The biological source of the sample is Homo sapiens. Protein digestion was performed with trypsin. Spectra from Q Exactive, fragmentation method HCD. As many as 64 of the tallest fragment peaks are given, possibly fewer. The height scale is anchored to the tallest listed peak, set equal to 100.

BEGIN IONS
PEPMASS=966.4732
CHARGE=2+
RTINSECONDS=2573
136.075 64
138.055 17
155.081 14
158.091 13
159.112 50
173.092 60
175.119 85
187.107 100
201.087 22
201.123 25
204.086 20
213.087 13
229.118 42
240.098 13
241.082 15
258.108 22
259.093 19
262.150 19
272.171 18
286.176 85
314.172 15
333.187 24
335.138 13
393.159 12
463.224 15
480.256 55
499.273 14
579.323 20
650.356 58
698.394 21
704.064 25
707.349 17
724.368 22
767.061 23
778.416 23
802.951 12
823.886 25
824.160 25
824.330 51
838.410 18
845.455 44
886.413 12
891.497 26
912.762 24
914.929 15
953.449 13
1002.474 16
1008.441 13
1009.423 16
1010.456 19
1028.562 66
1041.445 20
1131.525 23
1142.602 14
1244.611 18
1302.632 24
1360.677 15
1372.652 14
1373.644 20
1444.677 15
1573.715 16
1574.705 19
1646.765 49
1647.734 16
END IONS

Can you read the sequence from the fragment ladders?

With m/z 966.4732 and charge 2+, the precursor has a neutral mass of 1930.932 Da.

y-ion ladder, read starting at the C-terminus, from H2O plus a proton (19.018):
y1 175.119: +156.101 = R
y2 262.150: +87.031 = S
y3 333.187: +71.037 = A
y4 480.256: +147.069 = F
y5 579.323: +99.067 = V
y6 650.356: +71.033 = A
y7 778.416: +128.060 = Q
y8 891.497: +113.081 = L/I
y9 1028.562: +137.065 = H
y10 1142.602: +114.040 = N
y11 1302.632: +160.030 = C(+57.02)
y ion 1646.765: +344.133 = a gap, left open
What is left from the last y ion to MH+: 285.17 = a gap, left open

We read the b series from the N-terminus, starting from a proton (1.007):
b2 187.107: +186.100 = a gap that could be S + V
b3 286.176: +99.069 = V
b ion 1041.445: +755.269 = a gap, left open

Partial sequence: [186.100 Da]V[344.133 Da]C(cam)NHLQAVFASR. L stands for leucine or isoleucine, which have the same mass.

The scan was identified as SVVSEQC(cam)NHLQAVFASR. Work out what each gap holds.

The gap of 186.100 is SV, calculated 186.100.
The gap of 344.133 is SEQ, calculated 344.133.
Peptide mass: 1930.932 Da (calculated).

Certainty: 99%
Ion assignments:
158.091: y1-NH3
159.112: a2
175.119: y1
187.107: b2
240.098: internal-EQ-H2O
258.108: internal-EQ
262.150: y2
286.176: b3
333.187: y3
463.224: y4-NH3
480.256: y4
579.323: y5
650.356: y6
778.416: y7
823.886: y14²⁺
891.497: y8
1028.562: y9
1041.445: b9
1142.602: y10
1302.632: y11
1646.765: y14